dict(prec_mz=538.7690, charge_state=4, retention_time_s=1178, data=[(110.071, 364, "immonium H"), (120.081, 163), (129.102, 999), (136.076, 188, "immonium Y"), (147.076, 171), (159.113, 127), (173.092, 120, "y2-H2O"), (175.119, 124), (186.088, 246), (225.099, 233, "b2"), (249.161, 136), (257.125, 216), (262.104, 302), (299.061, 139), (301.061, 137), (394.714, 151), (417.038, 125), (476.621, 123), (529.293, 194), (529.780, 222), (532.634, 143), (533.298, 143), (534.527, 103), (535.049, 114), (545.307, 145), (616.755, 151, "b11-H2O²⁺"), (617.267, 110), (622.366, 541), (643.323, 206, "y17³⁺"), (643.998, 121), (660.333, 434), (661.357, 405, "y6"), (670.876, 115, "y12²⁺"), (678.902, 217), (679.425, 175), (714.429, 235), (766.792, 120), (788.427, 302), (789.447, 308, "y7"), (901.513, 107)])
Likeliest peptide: SHGTHEYHAETIKNVRTAT
ID confidence: 60%
Other contenders: other - 40%
Measured neutral mass: 2151.047 Da

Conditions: Organisms in this study: Escherichia coli and Homo sapiens. The sample: strain: A549; material: cells. Enzyme: none (no digestion step). Precursors were fragmented using HCD; instrument: Orbitrap Exploris 480.